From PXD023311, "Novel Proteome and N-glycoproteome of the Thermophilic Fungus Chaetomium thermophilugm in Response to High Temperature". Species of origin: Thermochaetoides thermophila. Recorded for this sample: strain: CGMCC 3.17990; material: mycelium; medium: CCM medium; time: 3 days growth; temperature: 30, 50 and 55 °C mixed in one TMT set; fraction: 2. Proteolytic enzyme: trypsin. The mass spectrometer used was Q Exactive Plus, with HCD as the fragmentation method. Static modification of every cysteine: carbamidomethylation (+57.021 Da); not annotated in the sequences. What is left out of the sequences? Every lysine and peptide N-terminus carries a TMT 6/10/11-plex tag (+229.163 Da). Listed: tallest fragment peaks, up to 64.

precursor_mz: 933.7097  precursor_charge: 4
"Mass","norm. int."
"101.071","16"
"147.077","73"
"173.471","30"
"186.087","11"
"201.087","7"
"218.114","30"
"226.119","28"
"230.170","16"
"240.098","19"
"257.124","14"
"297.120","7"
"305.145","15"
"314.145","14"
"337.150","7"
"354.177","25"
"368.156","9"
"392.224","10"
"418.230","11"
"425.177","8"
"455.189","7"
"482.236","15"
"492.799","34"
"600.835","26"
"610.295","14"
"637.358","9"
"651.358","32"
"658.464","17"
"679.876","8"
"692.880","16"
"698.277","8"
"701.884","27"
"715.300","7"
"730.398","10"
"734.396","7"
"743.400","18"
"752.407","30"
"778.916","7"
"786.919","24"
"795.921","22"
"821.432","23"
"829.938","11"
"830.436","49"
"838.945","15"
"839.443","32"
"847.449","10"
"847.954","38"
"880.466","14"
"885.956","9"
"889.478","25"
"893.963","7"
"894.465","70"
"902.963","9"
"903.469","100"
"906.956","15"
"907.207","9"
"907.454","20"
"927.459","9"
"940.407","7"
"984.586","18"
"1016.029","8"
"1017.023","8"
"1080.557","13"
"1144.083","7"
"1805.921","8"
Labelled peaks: 147.08 [y1], 218.11 [y2], 305.15 [y3], 418.23 [y4], 658.46 [b2], 984.59 [b5], 492.80 [b5++], 600.84 [b7++], 651.36 [b8++], 701.88 [b9++], 752.41 [b10++], 795.92 [b11++], 839.44 [b12++], 1805.92 [b13], 903.47 [b13++], 1016.03 [b15++], 1144.08 [b17++], 201.09 [y2-NH3], 692.88 [b9-H2O++], 743.40 [b10-H2O++], 786.92 [b11-H2O++], 830.44 [b12-H2O++], 894.47 [b13-H2O++], 186.09 [internal-QG], 226.12 [internal-QP], 257.12 [internal-QQ], 314.15 [internal-QQG], 354.18 [internal-QPQ], 482.24 [internal-QPQQ], 610.30 [internal-PQQQQ], 101.07 [Q immonium], 230.17 [tag ion]
Hits: {"AKPNDSETTTSSQPQQQQSQDQQQGQLSAQ": 0.99}
Modifications: only the fixed ones; Precursor error: +1.6 ppm; From protein: Mitochondrial respiratory chain complexes assembly protein rca1-like protein (CTHT_0029080, G0S820); Location: 170-199; Species: Chaetomium thermophilum; Peptide ends: one end was not made by the enzyme; Order not shown by the fragments: A1-K2, P3-D5, S6-E7, P14-Q15, Q18-Q26